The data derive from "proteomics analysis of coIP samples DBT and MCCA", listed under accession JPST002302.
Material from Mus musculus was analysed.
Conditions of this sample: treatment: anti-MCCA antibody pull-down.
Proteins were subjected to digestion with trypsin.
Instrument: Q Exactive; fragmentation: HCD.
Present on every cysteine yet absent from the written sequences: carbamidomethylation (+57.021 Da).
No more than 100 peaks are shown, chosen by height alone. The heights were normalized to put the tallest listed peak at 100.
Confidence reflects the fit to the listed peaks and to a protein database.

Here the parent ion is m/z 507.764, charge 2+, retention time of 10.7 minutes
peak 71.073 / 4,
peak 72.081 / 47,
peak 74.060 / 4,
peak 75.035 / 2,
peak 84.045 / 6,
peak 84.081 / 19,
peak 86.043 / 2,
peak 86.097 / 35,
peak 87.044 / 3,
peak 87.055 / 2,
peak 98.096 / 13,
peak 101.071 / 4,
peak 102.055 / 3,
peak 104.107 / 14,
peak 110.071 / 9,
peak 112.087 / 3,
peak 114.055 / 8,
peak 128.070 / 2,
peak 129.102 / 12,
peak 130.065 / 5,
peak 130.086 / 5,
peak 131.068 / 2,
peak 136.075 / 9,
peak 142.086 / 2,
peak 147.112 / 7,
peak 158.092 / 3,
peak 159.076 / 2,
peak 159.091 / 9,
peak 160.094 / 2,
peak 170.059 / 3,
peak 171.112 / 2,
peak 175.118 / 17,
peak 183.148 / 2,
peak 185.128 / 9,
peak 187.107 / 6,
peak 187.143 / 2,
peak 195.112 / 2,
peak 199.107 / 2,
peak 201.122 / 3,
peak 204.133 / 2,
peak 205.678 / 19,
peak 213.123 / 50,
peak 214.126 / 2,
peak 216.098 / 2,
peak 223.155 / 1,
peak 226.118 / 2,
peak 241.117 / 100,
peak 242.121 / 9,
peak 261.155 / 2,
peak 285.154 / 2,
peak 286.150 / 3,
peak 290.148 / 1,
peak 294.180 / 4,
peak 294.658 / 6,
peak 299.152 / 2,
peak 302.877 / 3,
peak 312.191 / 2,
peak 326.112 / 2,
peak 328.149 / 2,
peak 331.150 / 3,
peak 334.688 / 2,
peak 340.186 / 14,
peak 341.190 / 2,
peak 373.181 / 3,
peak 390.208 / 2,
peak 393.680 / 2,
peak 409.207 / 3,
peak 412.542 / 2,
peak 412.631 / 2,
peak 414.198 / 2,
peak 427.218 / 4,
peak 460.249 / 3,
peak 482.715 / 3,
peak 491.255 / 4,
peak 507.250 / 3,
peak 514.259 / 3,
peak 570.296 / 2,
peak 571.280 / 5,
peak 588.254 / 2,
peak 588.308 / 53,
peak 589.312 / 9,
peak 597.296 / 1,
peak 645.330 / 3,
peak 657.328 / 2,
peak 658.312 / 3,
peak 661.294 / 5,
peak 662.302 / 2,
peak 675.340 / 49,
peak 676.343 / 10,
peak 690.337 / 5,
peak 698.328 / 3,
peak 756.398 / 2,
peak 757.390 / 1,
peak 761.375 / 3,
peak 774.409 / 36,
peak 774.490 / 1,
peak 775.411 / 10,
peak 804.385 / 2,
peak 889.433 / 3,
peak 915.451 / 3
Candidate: (+26.02)-VDVSPTSQR
Match confidence: probable
Mods: an acetaldehyde adduct on the N-terminus; Calculated mass: 1013.5142 Da; Matched intensity: 64%; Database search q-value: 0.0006; Taxon: Mus musculus; Order not fixed by the main ion series: S7-Q8
Annotated peaks: 72.081 imm. V | 74.060 imm. T | 84.045 imm. Q-17 | 98.096 a1 | 101.071 imm. Q | 112.087 imm. R-17 | 158.092 y1-17 | 171.112 int. PT-28 | 175.118 y1 | 187.107 int. VS | 199.107 int. PT | 213.123 a2 | 214.126 a2+i | 216.098 int. SQ | 241.117 b2 | 242.121 b2+i | 286.150 y2-17 | 294.658 y5^2 | 312.191 a3 | 340.186 b3 | 341.190 b3+i | 373.181 y3-17 | 390.208 y3 | 409.207 b4-18 | 414.198 int. PTSQ | 427.218 b4 | 491.255 y4 | 570.296 y5-18 | 571.280 y5-17 | 588.308 y5 | 589.312 y5+i | 657.328 y6-18 | 658.312 y6-17 | 675.340 y6 | 676.343 y6+i | 756.398 y7-18 | 774.409 y7 | 775.411 y7+i | 889.433 y8